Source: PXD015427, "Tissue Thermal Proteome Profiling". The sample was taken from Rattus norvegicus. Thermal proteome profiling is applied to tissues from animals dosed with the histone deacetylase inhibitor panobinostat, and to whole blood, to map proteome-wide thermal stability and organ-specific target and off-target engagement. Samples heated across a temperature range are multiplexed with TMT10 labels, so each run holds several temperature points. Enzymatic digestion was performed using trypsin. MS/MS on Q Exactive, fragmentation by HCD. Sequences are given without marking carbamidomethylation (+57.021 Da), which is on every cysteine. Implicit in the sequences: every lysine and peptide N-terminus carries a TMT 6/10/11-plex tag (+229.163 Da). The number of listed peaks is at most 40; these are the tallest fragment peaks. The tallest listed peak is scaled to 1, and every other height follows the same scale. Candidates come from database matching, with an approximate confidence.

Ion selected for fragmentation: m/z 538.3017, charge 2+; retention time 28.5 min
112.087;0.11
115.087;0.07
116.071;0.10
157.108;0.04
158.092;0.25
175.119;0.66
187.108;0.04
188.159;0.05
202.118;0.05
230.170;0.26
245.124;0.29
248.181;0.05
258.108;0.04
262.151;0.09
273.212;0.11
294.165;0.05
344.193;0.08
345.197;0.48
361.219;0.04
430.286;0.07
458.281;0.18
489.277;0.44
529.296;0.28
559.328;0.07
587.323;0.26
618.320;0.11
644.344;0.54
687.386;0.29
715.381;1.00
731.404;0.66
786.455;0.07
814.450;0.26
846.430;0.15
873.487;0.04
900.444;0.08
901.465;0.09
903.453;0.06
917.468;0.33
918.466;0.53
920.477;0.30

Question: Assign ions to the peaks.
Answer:
ion	m/z
y1	175.119
y2	262.151
y3	361.219
y5	489.277
y6	618.320
y7	731.404
b1	345.197
b2	458.281
b3	587.323
b4	644.344
b5	715.381
b6	814.450
y1-18	157.108
y1-17	158.092
y2-17	245.124
y3-17	344.193
a2	430.286
a3	559.328
a5	687.386
a6	786.455
precursor-18(2+)	529.296
int VS	187.108
int EGA	258.108
Imm-R-17	112.087
intact tag	230.170

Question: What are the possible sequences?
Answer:
1) DLEGAVSR (confidence 0.99)

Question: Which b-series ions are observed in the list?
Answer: b1, b2, b3, b4, b5 and b6.